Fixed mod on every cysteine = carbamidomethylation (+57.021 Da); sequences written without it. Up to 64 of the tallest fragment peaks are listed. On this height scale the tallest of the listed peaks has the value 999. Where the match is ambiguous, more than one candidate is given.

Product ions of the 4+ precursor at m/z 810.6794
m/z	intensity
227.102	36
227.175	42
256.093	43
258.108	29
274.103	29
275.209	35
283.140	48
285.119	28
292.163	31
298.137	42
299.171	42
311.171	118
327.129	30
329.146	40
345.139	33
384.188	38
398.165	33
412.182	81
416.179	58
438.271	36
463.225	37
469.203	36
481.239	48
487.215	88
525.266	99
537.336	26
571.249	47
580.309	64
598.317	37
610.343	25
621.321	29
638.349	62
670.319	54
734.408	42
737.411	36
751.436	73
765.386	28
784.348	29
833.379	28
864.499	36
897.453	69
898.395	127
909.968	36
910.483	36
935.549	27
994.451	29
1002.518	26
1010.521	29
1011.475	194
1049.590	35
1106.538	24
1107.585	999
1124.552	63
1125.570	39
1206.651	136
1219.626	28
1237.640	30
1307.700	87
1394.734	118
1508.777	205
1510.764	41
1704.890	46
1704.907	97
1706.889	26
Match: AAADSAPEANLLIIANPVNSTVPICAEVYKK
How sure: confident, 99%
PTMs: only the fixed ones
Chemical formula: C143H235N37O46S
Monoisotopic mass: 3238.6908 Da
Precursor mass error: -0.7 ppm
Protein match: Malate dehydrogenase (BJF96_g5591, A0A2J8CJ05)
Residues: 122-152
Taxon: Verticillium dahliae
Observed mass: 3238.688 Da
Marked peaks:
1107.585 → y9+
1508.777 → y13+
1011.475 → b11+
1206.651 → y10+
898.395 → b10+
311.171 → int NPV
1394.734 → y12+
525.266 → int PEANL
1704.907 → y15+
487.215 → b6+
1307.700 → y11+
412.182 → int PEAN
897.453 → y7+
1124.552 → b12+
638.349 → int PEANLL
416.179 → b5+
670.319 → int PICAEV
283.140 → int ANP
256.093 → int ADS-H2O
299.171 → int ANL
298.137 → int APE
227.175 → int LL
329.146 → b4+
598.317 → int PVNSTV
469.203 → b6-H2O+
909.968 → y16++
227.102 → int PE
737.411 → y6+
438.271 → y3+
1049.590 → y19-H2O++
275.209 → y2+
345.139 → int AADS
398.165 → b5-H2O+
292.163 → int YK
1237.640 → b13+
994.451 → b11-NH3+
258.108 → int AAD
784.348 → b9+
274.103 → int ADS
1010.521 → y8+
1219.626 → b13-H2O+
537.336 → y4+
1106.538 → b12-H2O+

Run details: The sample is from Verticillium dahliae JR2. Sample conditions: strain: JR2; material: mycelium; medium: potato dextrose medium; time: 72 h growth; extract: GFP-Trap affinity pull-down. Proteolysis was carried out with trypsin. Data acquired on Q Exactive HF. Note that fragments of known charge are reported as if singly charged.